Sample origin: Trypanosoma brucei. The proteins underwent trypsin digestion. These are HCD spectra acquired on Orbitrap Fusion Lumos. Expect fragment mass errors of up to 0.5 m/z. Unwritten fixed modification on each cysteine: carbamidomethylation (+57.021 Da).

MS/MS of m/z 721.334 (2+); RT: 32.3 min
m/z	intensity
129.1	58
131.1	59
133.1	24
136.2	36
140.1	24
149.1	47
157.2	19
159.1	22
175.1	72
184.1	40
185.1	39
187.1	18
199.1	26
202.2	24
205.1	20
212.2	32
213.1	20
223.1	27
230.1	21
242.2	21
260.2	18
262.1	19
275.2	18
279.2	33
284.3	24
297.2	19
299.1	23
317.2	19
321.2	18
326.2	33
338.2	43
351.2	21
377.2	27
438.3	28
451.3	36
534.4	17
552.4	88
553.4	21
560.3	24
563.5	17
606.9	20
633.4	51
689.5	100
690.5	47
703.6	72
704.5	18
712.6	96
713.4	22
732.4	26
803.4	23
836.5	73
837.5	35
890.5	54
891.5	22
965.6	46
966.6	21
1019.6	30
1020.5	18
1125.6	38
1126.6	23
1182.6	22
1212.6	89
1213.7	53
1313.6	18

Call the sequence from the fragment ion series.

The precursor sits at m/z 721.334 with charge 2+, so the neutral mass is 1440.653 Da.

y ladder, read from the C-terminal end, beginning with water plus a proton (19.018):
y1 175.1: +156.1 = R
y2 338.2: +163.1 = Y
y3 451.3: +113.1 = L/I
y4 552.4: +101.1 = T
y5 689.5: +137.1 = H
y6 836.5: +147.0 = F
y7 965.6: +129.1 = E
y8 1125.6: +160.0 = C(+57.02)
y9 1212.6: +87.0 = S
y10 1313.6: +101.0 = T
End of the y ladder to MH+: 128.1 = K/Q

Take a proton (1.007) as the start and read the b series from the N-terminus:
b2 230.1: +229.1 = perhaps D + N, or K/Q + T (order unknown)
b3 317.2: +87.1 = S
b? 890.5: +573.3 = residues not identified by this step

Matched to QTSCEFHTIYR, 1440.646 Da calc. Telling L from I or K from Q takes more than these masses.

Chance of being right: 99%
What each peak is:
136.2 Y immonium
157.2 y1-H2O
175.1 y1
202.2 a2
212.2 b2-H2O
230.1 b2
299.1 b3-H2O
317.2 b3
321.2 y2-NH3
338.2 y2
451.3 y3
534.4 y4-H2O
552.4 y4
553.4 y4 M+1
563.5 y8^2
606.9 y9^2
689.5 y5
690.5 y5 M+1
712.6 precursor-H2O^2
836.5 y6
837.5 y6 M+1
890.5 b7
891.5 b7 M+1
965.6 y7
966.6 y7 M+1
1125.6 y8
1126.6 y8 M+1
1212.6 y9
1213.7 y9 M+1
1313.6 y10